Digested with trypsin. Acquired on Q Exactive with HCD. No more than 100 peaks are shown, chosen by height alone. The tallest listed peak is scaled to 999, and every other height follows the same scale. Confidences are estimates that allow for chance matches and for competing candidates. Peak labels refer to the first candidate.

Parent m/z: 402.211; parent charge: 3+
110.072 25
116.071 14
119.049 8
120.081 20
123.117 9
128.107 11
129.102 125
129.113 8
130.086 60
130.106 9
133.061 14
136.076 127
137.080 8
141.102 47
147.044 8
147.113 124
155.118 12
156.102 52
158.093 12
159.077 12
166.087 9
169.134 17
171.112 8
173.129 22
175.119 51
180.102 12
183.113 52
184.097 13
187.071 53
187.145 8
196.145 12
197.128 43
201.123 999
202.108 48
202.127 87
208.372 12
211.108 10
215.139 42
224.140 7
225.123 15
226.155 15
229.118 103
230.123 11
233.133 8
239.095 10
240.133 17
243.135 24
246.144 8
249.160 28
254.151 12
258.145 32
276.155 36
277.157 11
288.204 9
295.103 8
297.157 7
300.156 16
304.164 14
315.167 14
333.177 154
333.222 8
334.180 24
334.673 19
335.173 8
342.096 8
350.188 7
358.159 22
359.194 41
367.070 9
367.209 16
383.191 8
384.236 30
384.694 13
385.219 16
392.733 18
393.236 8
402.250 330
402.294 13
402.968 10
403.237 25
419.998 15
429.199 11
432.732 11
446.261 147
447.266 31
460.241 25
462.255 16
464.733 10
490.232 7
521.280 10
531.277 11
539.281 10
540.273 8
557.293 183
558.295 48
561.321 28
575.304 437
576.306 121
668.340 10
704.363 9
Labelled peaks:
- 147.113: y1+
- 276.155: y2+
- 460.241: y4+
- 531.277: y5+
- 668.340: y6+
- 334.673: y6++
- 464.733: y8++
- 129.102: y1-H2O+
- 130.086: y1-NH3+
- 258.145: y2-H2O+
- 432.732: y8-CH4SO++
- 249.160: a2+
- 110.072: imm H
- 136.076: imm Y
- 130.106: y1-H2O+ 13C
- 137.080: imm Y 13C
- 277.157: y2+ 13C
- 335.173: y6++ 13C
Call: YIM[+15.9949]LHAPSEK
Confidence in the match: strong, 90%
PTMs: oxidation on M3
Formula: C54H85N13O16S
Intensity explained: 15%
Bonds covered: 6 of 9
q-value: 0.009
Neutral mass: 1203.611 Da
Order not fixed by the main ion series: Y1-I2, M3-L4, P7-S8